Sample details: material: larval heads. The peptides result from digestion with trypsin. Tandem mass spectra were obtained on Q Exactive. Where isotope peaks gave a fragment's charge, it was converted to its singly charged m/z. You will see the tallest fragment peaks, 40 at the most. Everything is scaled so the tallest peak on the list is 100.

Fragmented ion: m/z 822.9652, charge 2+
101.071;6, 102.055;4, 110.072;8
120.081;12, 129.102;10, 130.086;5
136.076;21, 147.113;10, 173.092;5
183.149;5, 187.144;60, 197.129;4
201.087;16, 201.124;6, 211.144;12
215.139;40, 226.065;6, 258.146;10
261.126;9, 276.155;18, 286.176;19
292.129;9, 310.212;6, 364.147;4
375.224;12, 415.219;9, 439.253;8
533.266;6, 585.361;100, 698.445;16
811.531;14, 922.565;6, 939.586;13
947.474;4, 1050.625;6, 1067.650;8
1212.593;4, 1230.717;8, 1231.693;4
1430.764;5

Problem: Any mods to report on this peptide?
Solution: The answer is no.

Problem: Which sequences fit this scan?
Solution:
1) TLAEYQQLIPLVEK (firm, 99%)

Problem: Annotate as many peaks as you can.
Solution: 147.113: y(1) | 276.155: y(2) | 375.224: y(3) | 585.361: y(5) | 698.445: y(6) | 811.531: y(7) | 939.586: y(8) | 1067.650: y(9) | 1230.717: y(10) | 215.139: b(2) | 286.176: b(3) | 415.219: b(4) | 947.474: b(8) | 129.102: y(1)-H2O | 130.086: y(1)-NH3 | 258.146: y(2)-H2O | 922.565: y(8)-NH3 | 1050.625: y(9)-NH3 | 197.129: b(2)-H2O | 187.144: a(2) | 173.092: int. AE-CO | 183.149: int. IP-CO | 201.087: int. AE | 211.144: int. IP | 292.129: int. YQ | 310.212: int. PLV | 364.147: int. AEY | 439.253: int. PLVE | 101.071: imm Q | 102.055: imm E | 136.076: imm Y

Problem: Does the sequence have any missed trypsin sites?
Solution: Count: 0.

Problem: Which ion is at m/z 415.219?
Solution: m/z 415.219: b(4), the first 4 residues (TLAE), charge 1+.

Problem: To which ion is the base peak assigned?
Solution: At m/z 585.361: y(5), corresponding to the last 5 residues (PLVEK), charge 1+.

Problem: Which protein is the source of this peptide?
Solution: Ubiquitin carboxyl-terminal hydrolase (uchl5, Q6NWL6), residues 302 to 315.